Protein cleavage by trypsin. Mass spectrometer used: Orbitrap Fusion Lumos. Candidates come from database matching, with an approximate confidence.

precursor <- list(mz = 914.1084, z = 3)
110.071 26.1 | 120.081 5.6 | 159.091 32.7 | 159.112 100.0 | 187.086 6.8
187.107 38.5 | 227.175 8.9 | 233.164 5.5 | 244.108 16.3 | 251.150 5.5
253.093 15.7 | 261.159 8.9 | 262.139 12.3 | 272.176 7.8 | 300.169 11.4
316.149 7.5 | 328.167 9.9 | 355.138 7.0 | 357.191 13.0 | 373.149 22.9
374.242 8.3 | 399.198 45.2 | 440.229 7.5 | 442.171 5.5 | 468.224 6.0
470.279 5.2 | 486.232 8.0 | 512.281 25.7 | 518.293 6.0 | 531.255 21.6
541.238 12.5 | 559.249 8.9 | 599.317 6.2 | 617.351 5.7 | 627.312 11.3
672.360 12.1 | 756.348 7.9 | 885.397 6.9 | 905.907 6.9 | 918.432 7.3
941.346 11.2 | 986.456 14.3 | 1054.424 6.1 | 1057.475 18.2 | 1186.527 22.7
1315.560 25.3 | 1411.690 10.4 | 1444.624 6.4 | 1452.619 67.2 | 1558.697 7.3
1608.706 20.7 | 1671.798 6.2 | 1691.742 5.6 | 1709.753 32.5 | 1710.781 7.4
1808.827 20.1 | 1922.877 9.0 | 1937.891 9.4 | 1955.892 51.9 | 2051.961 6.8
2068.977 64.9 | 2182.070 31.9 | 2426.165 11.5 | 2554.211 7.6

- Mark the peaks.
  262.139 (y2), 399.198 (y3), 512.281 (y4), 627.312 (y5), 756.348 (y6), 885.397 (y7), 1057.475 (y9), 1186.527 (y10), 1315.560 (y11), 1452.619 (y12), 1608.706 (y14), 1709.753 (y15), 1808.827 (y16), 1955.892 (y17), 2068.977 (y18), 2182.070 (y19), 2554.211 (y22), 187.107 (b2), 316.149 (b3), 559.249 (b5), 1691.742 (y15-H2O), 1937.891 (y17-H2O), 2051.961 (y18-NH3), 541.238 (b5-H2O), 159.112 (a2), 531.255 (a5), 227.175 (internal-IL), 233.164 (internal-LF-CO), 244.108 (internal-GW), 251.150 (internal-IH), 253.093 (internal-HD), 261.159 (internal-LF), 272.176 (internal-WI-CO), 300.169 (internal-WI), 355.138 (internal-EGW-H2O), 357.191 (internal-GWI), 373.149 (internal-EGW), 374.242 (internal-ILF), 486.232 (internal-EGWI), 110.071 (imm H), 120.081 (imm F), 159.091 (imm W)

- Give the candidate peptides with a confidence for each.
  SVEGWILFVTGVHEEATEEDIHDK [confident, 99%]

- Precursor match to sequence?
  Error +0.2 ppm vs. calculated m/z 914.1082.

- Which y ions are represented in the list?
  y2, y3, y4, y5, y6, y7, y9, y10, y11, y12, y14, y15, y16, y17, y18, y19 and y22.

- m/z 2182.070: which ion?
  At m/z 2182.070 the ion is y19, which denotes the last 19 residues (ILFVTGVHEEATEEDIHDK), charge 1+.